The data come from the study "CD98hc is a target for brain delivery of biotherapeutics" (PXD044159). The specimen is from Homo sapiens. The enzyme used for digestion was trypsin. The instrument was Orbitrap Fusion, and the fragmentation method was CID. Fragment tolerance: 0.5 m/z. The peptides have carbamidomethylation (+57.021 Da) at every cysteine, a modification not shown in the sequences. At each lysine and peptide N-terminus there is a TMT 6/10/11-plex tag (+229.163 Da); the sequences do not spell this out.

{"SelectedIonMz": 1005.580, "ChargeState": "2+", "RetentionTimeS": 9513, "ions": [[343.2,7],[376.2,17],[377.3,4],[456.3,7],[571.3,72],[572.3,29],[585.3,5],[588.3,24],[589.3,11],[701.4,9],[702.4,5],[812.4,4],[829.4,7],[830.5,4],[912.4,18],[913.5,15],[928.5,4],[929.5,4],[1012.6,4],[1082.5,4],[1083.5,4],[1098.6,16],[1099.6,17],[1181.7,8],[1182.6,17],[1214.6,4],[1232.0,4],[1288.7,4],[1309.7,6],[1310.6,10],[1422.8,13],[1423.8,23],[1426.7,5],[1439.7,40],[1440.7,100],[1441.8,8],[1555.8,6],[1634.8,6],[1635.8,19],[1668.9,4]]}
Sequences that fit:
1. LLDPEDVAVQLPDK	high, 99%
Modified residues: only the fixed ones
Explained intensity: 55%
Bond coverage: 9 of 13
Protein match: Utrophin (UTRN, P46939)
Organism: Homo sapiens
Neutral mass: 2009.145 Da
Stretches of unproven order: P4-D6, V7-A8, P12-D13
Fragment assignments: 343.2: b1+; 376.2: y1+; 377.3: y1+ iso1; 456.3: b2+; 571.3: b3+; 572.3: b3+ iso1; 588.3: y3+; 589.3: y3+ iso1; 701.4: y4+; 702.4: y4+ iso1; 812.4: y5-NH3+; 829.4: y5+; 830.5: y5+ iso1; 912.4: b6+; 928.5: y6+; 1082.5: b8+; 1098.6: y8+; 1181.7: b9+; 1309.7: b10+; 1422.8: b11+; 1439.7: y11+; 1634.8: b13+